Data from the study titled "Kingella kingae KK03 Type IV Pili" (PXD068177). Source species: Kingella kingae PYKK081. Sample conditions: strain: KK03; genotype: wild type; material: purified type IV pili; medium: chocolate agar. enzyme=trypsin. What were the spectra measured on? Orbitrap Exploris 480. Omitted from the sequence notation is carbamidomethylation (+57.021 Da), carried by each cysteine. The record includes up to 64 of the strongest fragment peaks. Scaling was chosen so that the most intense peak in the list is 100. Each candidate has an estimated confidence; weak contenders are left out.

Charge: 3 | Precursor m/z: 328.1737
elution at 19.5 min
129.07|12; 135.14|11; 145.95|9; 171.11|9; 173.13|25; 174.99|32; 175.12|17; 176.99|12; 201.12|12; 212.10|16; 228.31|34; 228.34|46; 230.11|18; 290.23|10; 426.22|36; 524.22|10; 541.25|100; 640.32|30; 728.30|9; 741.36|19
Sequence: IGATVDNHR
Conf.: 99%
Also possible: none close
Modifications: none
Mass error: +0.1 ppm
Matched intensity: 65%
Bonds covered: 6 of 8
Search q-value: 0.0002
From protein: Heme/hemopexin utilization protein C (hxuC, A0AAX2J509)
Residues: 232-240
Species: Kingella kingae
Residues whose order the peaks leave open: I1-G2, N7-H8
Fragment annotation: GA internal at 129.07; b2 at 171.11; TV-CO internal at 173.13; y1 at 175.12; TV internal at 201.12; GAT-H2O internal at 212.10; GAT internal at 230.11; y3 at 426.22; y4-NH3 at 524.22; y4 at 541.25; y5 at 640.32; y6 at 741.36